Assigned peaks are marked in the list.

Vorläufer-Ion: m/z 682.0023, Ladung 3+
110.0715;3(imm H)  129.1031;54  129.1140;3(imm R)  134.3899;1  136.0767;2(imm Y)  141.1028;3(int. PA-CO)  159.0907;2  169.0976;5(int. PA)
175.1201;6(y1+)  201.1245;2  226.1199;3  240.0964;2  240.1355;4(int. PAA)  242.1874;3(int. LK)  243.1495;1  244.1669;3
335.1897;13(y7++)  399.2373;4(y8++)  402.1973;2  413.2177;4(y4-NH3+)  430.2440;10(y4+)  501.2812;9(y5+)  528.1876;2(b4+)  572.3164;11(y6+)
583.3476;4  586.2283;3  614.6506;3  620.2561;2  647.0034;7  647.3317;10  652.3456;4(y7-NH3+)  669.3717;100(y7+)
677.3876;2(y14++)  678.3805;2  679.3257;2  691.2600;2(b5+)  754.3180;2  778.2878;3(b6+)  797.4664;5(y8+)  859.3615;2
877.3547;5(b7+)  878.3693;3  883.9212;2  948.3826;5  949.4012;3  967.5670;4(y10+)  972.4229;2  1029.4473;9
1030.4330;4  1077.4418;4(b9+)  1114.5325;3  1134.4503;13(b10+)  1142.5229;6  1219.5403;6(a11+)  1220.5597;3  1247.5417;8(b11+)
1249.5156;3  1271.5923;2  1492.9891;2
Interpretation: (+57.02)-SDMHYSVAEGLKPAAPSAR
Estimated confidence: doubtful
Not ruled out: SDMH(+57.02)YSVAEGLKPAAPSAR (doubtful); SD(+57.02)MHYSVAEGLKPAAPSAR (doubtful)
These differ only in where the modification sits.
Precursor neutral mass: 2042.985 Da

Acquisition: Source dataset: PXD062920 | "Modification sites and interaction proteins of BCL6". The origin of the sample is Homo sapiens. Conditions of this sample: material: BCL6 immunocomplex gel band; extract: BCL6 immunoprecipitation, in-gel trypsin digest; treatment: bait: BCL6. Protease: trypsin. Fragmentation by HCD; spectra measured on Orbitrap Fusion Lumos.